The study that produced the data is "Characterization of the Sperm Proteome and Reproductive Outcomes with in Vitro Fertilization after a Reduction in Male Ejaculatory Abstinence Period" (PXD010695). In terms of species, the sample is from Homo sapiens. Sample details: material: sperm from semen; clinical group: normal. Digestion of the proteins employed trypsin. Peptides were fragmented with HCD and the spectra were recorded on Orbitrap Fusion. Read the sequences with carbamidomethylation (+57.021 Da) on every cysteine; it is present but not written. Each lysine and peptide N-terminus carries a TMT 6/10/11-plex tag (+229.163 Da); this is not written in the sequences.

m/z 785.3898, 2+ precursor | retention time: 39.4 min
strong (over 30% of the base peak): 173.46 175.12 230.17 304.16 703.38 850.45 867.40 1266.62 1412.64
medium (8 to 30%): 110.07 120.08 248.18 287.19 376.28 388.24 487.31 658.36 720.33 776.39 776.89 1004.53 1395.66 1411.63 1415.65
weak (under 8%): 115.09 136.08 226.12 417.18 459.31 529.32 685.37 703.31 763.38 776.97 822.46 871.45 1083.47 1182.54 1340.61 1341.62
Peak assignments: 175.12: y1+ +R, 304.16: y2+ +E, 720.33: y6+, 867.40: y7+ +F, 1083.47: y9+ +TD, 1182.54: y10+ +V, 287.19: b1+ +G, 388.24: b2+ +T, 487.31: b3+ +V, 703.38: b5+ +TD, 850.45: b6+ +F, 1004.53: b8+ +PG, 1266.62: b10+ +FD, 1395.66: b11+ +E, 685.37: b5-H2O+, 459.31: a3+, 822.46: a6+, 776.39: precursor-H2O++, 417.18: internal-DFPG, 120.08: immonium F, 230.17: intact tag, 776.89: precursor-H2O++ M+1
Likeliest peptide: GTVTDFPGFDER
Confidence: secure, 99%
Alternative assignments: n/a
PTMs: only the fixed ones | Monoisotopic mass: 1568.7674 Da | Mass error: -1.5 ppm | Species: Homo sapiens | Neutral mass: 1568.765 Da